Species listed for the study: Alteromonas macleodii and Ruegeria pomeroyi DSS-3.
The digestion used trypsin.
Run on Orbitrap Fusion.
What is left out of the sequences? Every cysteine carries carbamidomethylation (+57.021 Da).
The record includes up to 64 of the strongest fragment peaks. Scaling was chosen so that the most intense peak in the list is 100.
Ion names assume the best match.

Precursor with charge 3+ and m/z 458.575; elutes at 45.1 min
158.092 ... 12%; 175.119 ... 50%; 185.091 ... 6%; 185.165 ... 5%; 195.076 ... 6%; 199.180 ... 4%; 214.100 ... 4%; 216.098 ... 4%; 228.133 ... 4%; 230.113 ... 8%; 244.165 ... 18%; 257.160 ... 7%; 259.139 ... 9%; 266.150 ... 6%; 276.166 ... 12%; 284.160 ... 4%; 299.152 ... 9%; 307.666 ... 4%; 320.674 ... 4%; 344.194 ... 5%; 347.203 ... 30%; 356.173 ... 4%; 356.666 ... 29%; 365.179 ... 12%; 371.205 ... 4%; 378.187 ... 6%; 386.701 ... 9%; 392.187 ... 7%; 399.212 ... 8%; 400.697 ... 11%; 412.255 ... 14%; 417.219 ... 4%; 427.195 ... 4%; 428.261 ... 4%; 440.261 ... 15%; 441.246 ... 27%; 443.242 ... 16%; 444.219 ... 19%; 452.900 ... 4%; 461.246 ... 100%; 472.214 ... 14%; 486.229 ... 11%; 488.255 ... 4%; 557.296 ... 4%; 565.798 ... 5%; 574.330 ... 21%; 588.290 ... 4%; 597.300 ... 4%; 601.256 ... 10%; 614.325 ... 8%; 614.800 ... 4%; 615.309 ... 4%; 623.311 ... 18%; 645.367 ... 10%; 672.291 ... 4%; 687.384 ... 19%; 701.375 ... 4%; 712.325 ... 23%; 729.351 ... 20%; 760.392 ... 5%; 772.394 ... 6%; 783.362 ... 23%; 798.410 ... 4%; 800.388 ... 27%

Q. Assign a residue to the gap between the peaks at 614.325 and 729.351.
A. The distance between the peaks is 115.026, which fits the residue mass of aspartate (D), 115.027.

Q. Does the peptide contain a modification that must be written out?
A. Modifications to report: none.

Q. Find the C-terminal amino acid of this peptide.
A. That is arginine (R).

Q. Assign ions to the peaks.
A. 175.119 is y1, 276.166 is y2, 347.203 is y3, 461.246 is y4, 574.330 is y5, 645.367 is y6, 760.392 is y7, 565.798 is y10^2, 623.311 is y11^2, 614.325 is b5, 307.666 is b5^2, 729.351 is b6, 365.179 is b6^2, 800.388 is b7, 400.697 is b7^2, 158.092 is y1-17, 259.139 is y2-17, 444.219 is y4-17, 614.800 is y11-17^2, 597.300 is b5-17, 299.152 is b5-17^2, 712.325 is b6-17, 356.173 is b6-18^2, 356.666 is b6-17^2, 783.362 is b7-17, 392.187 is b7-17^2, 772.394 is a7, 452.900 is prec-17^3, 228.133 is internal LN, 371.205 is internal DRV, 486.229 is internal DRVD

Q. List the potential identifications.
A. KDRVDDALNATR
Confidence in the match: 99%

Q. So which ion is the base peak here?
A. m/z 461.246 is y4: the last 4 residues (NATR), charge 1+.

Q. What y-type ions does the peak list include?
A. y1, y2, y3, y4, y5, y6, y7, y10 and y11.

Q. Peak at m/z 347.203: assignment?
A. m/z 347.203: y3, the last 3 residues (ATR), charge 1+.

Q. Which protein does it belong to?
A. Chaperonin GroEL (groEL, Q5LV15, Ruegeria pomeroyi), residues 393 to 404.